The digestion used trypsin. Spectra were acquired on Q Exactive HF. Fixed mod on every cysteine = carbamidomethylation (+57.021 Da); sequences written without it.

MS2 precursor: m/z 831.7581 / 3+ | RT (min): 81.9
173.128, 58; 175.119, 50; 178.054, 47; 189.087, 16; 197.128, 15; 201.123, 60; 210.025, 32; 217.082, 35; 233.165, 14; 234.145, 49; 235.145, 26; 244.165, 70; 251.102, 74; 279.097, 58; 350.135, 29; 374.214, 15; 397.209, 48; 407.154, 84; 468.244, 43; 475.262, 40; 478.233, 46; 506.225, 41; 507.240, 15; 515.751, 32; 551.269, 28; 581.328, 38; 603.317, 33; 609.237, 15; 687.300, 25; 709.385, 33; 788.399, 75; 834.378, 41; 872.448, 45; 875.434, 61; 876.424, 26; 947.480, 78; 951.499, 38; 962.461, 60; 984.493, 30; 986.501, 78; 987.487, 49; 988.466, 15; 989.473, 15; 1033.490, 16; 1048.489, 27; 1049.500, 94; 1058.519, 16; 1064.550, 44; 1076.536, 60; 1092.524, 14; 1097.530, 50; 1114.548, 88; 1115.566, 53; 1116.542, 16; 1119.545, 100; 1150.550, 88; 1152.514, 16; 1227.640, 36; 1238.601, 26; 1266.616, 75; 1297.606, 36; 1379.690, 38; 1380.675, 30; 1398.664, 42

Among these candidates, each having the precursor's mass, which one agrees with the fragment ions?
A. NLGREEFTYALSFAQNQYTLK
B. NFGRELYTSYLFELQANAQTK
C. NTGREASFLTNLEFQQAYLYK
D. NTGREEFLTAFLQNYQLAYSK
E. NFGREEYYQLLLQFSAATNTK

Option D.

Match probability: 0.90
Explained peaks: 234.145 [y2] | 397.209 [y3] | 468.244 [y4] | 515.751 [b9-H2O(2+)] | 551.269 [b10-H2O(2+)] | 581.328 [y5] | 687.300 [b6] | 709.385 [y6] | 834.378 [b7] | 872.448 [y7] | 986.501 [y8] | 1048.489 [b9] | 1097.530 [y9-NH3] | 1114.548 [y9] | 1119.545 [b10] | 1227.640 [y10] | 1266.616 [b11] | 1379.690 [b12]